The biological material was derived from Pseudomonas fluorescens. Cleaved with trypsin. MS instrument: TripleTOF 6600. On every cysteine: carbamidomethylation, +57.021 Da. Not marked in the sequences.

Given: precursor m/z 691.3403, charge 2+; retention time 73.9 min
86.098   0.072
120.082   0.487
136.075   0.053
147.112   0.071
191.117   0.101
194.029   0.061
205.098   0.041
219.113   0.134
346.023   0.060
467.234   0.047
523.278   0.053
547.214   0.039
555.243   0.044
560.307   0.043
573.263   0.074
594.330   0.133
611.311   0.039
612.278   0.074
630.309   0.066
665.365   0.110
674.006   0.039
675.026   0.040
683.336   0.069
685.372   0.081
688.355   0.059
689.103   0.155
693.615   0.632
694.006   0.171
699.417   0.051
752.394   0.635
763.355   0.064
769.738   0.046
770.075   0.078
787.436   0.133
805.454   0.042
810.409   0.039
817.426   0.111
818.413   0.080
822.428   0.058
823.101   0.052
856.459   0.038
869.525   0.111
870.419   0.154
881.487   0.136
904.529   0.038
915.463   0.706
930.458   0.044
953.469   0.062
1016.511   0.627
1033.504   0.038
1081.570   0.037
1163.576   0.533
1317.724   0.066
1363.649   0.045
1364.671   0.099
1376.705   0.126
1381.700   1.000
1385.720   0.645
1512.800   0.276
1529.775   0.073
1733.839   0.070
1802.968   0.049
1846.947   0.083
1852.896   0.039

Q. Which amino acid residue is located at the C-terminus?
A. Residue: lysine (K).

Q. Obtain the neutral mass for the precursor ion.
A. 1380.666 Da, from (m/z − 1.00728) × 2.

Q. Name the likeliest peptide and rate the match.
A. AFFTYSAANYVK
ID confidence: near certain

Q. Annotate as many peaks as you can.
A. imm(F) 120.082, imm(Y) 136.075, y1 147.112, a2 191.117, b2 219.113, b4 467.234, y4 523.278, y5 594.330, b5-H2O 612.278, y6 665.365, y7 752.394, y8 915.463, y9 1016.511, y10 1163.576

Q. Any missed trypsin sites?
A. Missed sites: 0.

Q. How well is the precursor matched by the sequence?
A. theoretical_mz=691.3430; error=-3.9 ppm.